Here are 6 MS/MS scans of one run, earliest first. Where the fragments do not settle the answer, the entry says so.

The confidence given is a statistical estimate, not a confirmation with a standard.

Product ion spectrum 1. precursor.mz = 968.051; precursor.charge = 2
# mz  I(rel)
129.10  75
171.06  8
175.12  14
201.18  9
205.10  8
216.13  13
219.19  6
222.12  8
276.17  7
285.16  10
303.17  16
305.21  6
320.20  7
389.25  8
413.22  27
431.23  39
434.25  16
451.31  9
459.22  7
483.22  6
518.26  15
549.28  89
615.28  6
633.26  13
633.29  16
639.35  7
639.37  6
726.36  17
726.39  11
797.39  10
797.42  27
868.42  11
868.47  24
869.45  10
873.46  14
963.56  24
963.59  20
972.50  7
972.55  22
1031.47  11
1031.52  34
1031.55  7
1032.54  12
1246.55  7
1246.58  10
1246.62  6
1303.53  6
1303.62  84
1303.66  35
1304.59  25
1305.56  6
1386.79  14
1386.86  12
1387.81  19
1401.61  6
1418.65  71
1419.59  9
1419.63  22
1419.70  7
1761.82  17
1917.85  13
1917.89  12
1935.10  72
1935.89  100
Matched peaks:
y1: 451.31
y6: 963.56
b1: 434.25
b2: 549.28
b5: 873.46
b6: 972.55
precursor: 1935.10
whole tag: 305.21
Suggested sequence: (itraq8)-EDPNLVPSITNK(itraq8) 90%
Theoretical neutral mass: 1934.0934 Da | Share of listed intensity explained: 20% | Bond coverage: 5 of 11 | Order taken from the database: P3-L5, P7-N11

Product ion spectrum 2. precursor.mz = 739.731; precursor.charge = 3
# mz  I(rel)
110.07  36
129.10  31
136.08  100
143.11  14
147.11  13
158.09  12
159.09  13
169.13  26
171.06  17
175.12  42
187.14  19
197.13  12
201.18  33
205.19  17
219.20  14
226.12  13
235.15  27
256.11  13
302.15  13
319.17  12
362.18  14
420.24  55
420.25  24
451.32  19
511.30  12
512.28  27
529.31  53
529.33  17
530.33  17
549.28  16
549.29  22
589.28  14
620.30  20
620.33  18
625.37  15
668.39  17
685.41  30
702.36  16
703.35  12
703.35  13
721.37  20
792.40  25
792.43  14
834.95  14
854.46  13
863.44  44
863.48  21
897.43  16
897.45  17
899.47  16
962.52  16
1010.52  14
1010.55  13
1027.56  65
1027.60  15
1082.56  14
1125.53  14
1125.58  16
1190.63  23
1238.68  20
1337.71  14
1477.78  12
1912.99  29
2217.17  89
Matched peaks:
y1: 175.12
y3: 319.17
y5: 529.31
y6: 685.41
y9: 1027.56
y16++: 834.95
y17++: 899.47
b1: 420.24
b2: 549.28
b3: 620.33
b4: 721.37
b5: 792.40
b6: 863.44
b7: 962.52
b9: 1190.63
y1-NH3: 158.09
y3-NH3: 302.15
y5-H2O: 511.30
y5-NH3: 512.28
y6-NH3: 668.39
y8-NH3: 897.45
y9-NH3: 1010.55
y10-NH3: 1125.58
y12-NH3: 1337.71
b4-H2O: 703.35
precursor: 2217.17
Suggested sequence: (itraq8)-DEATAAVIDLNDRPIGSR 99%
Theoretical neutral mass: 2216.1704 Da | Share of listed intensity explained: 47% | Bond coverage: 12 of 17 | Order taken from the database: I8-D9, L10-D12, P14-I15, G16-S17

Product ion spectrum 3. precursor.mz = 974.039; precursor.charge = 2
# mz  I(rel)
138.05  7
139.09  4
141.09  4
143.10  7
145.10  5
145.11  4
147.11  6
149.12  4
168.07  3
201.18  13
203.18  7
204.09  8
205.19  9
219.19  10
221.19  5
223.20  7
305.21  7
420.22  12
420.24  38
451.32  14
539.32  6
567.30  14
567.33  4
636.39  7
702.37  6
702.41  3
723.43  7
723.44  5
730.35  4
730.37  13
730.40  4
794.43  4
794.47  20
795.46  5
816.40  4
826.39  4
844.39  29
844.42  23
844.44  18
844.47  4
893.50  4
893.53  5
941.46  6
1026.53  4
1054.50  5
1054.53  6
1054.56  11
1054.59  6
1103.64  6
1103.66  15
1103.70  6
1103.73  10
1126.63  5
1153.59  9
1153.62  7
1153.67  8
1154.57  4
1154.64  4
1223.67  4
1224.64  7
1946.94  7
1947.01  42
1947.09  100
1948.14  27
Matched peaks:
y1: 451.32
y3: 636.39
y4: 723.43
y5: 794.47
y6: 893.53
y8: 1103.66
b1: 420.24
b2: 567.30
b3: 730.37
b4: 844.42
b5: 941.46
b6: 1054.56
b7: 1153.62
b8: 1224.64
b4-H2O: 826.39
a2: 539.32
a3: 702.37
whole tag: 305.21
Suggested sequence: (itraq8)-DFYNPLVASGQK(itraq8) 99%
Theoretical neutral mass: 1946.0723 Da | Share of listed intensity explained: 31% | Bond coverage: 10 of 11 | Order taken from the database: G10-Q11

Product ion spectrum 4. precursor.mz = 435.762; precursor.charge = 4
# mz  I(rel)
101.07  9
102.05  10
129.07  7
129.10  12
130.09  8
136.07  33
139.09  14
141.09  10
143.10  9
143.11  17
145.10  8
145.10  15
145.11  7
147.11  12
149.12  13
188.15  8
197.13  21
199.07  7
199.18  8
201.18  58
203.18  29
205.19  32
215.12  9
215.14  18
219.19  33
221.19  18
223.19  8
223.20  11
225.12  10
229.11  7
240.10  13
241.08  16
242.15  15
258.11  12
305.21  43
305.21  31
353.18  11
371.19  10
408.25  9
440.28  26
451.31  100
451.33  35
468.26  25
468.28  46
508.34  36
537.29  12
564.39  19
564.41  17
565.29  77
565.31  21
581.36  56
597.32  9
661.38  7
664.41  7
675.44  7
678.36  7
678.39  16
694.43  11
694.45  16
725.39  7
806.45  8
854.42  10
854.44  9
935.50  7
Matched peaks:
y1: 451.33
y2: 564.41
b2: 565.29
b3: 678.39
b4: 806.45
b5: 935.50
y3-NH3: 675.44
a2: 537.29
Imm-Q: 101.07
Suggested sequence: (itraq8)-MEIQEIQLK(itraq8) 65%; or (itraq8)-MELQEIQLK(itraq8) 25%

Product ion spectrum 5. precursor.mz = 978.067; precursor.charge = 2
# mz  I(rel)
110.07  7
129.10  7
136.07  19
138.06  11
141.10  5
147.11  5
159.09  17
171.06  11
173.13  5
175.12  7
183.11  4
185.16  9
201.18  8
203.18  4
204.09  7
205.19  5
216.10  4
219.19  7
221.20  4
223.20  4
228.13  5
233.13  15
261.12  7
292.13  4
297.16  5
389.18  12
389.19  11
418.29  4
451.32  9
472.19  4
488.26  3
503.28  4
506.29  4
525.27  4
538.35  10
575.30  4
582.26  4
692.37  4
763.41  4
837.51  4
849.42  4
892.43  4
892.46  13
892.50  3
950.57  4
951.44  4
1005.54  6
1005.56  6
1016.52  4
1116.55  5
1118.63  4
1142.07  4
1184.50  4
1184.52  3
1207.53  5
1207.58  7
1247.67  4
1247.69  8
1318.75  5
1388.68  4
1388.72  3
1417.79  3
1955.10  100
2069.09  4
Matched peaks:
y1: 451.32
y2: 538.35
y5: 837.51
y6: 950.57
b3: 506.29
b6: 763.41
b7: 892.46
b8: 1005.56
b9: 1118.63
b10: 1247.67
b12: 1417.79
b4-H2O: 575.30
Suggested sequence: (itraq8)-GSGSVAELLEAVSK(itraq8) 90%
Theoretical neutral mass: 1954.1196 Da | Share of listed intensity explained: 14% | Bond coverage: 8 of 13 | Order taken from the database: G1-G3, S4-A6, A11-V12

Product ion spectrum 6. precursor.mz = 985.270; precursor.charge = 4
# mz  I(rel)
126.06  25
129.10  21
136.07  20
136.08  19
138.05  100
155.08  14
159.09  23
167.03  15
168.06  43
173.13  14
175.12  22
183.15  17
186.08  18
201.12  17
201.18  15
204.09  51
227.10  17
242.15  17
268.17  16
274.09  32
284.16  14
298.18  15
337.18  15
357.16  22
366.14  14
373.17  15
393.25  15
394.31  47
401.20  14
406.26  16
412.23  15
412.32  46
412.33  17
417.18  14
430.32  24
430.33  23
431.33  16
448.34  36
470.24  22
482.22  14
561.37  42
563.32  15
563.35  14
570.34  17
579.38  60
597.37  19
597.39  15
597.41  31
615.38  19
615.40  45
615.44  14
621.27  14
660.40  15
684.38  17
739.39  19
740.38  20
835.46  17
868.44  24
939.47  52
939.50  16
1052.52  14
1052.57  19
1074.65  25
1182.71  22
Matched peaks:
y1: 175.12
y5: 660.40
y9: 1074.65
b1: 406.26
b4: 739.39
b5: 868.44
b6: 939.47
b7: 1052.57
Imm-Y: 136.08
Suggested sequence: (itraq8)-TAFDEAIAELDTLNEESYK(itraq8)DSTLIMQLLR 90%
Theoretical neutral mass: 3937.0492 Da | Share of listed intensity explained: 14% | Bond coverage: 8 of 28 | Order taken from the database: A2-D4, A8-D20, S21-I24, M25-L28

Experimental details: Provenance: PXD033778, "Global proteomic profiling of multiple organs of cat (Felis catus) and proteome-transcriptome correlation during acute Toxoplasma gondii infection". The analysed material came from Felis catus. Sample details: time: 7 days post-infection. Enzyme: trypsin. MS used: TripleTOF 5600.